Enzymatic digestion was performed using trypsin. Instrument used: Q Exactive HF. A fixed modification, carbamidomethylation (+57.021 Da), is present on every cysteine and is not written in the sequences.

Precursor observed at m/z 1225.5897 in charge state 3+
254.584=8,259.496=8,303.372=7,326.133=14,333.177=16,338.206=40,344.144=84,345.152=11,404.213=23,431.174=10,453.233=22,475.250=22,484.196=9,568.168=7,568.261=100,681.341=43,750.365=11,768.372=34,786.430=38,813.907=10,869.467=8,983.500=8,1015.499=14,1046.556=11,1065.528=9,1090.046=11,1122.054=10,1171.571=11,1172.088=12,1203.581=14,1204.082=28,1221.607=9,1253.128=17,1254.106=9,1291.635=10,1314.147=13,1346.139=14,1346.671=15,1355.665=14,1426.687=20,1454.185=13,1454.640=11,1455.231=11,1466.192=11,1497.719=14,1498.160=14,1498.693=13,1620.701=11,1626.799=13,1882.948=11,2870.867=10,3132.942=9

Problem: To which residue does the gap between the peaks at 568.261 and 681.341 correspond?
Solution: Measured gap 113.080 versus residue mass 113.084: a match to leucine or isoleucine (L/I).

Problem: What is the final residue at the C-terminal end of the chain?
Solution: The residue is lysine (K).

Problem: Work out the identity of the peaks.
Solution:
mz,ion
333.177,y3
404.213,y4
475.250,y5
786.430,y8
1046.556,y10
1355.665,y13
1426.687,y14
1626.799,y16
813.907,y16 2+
1882.948,y18
1015.499,y19 2+
1122.054,y21 2+
1203.581,y22 2+
1253.128,y23 2+
1346.139,y25 2+
1454.185,y27 2+
1497.719,y28 2+
338.206,b3
453.233,b4
568.261,b5
681.341,b6
768.372,b7
869.467,y9-CH4SO
983.500,y19-CH4SO 2+
1314.147,y25-CH4SO 2+
750.365,b7-H2O
344.144,int LDD
431.174,int DDLS
1204.082,y22 2+ iso1

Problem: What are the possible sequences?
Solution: (-17.03)-QILDDLSSEGEVYNVFQQSLAGHDLM(+15.99)PTLAAGEK 0.99

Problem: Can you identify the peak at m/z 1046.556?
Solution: The peak at m/z 1046.556 is assigned to y10, which represents the last 10 residues (LMPTLAAGEK), charge 1+.

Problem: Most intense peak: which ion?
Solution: m/z 568.261 is labelled b5, which refers to the first 5 residues (QILDD), charge 1+.